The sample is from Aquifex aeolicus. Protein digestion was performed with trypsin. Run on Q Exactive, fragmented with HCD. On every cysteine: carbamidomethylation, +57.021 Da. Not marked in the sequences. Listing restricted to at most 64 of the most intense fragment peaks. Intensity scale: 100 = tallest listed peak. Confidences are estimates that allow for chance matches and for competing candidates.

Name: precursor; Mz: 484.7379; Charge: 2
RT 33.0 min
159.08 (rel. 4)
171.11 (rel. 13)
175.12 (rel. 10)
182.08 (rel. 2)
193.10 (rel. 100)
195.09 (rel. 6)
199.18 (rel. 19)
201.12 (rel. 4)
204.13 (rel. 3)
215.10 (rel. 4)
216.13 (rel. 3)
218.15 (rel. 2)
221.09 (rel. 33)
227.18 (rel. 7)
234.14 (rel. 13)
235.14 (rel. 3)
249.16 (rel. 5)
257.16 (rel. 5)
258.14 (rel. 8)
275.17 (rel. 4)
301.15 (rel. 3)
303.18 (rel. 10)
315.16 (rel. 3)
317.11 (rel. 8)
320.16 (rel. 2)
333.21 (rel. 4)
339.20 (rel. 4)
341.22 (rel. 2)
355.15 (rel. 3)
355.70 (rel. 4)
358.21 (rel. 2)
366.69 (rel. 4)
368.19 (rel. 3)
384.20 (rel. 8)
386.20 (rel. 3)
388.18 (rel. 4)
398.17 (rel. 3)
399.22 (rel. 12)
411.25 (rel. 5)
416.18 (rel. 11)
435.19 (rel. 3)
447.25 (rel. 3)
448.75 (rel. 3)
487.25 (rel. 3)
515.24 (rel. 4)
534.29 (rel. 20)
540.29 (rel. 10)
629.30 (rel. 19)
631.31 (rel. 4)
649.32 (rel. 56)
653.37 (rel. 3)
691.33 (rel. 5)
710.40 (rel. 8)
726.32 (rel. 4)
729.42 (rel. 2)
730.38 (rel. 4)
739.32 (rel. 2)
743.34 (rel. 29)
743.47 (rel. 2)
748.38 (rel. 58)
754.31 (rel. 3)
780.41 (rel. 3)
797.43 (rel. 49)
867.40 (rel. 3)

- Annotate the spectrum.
  - 234.14: y2+ +SK
- 333.21: y3+ +V
- 447.25: y4+ +N
- 534.29: y5+ +S
- 649.32: y6+ +D
- 748.38: y7+ +V
- 221.09: b2+ +GY
- 320.16: b3+ +V
- 435.19: b4+ +D
- 216.13: y2-H2O+
- 631.31: y6-H2O+
- 730.38: y7-H2O+
- 193.10: a2+
- 215.10: VD internal
- 301.15: SNV internal
- 317.11: DSN internal
- 388.18: SNVS internal
- 416.18: VDSN internal

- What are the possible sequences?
  GYVDSNVSK, 0.99

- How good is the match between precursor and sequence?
  Error in ppm: +0.2 (calculated m/z 484.7378).

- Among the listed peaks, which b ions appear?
  b2, b3 and b4.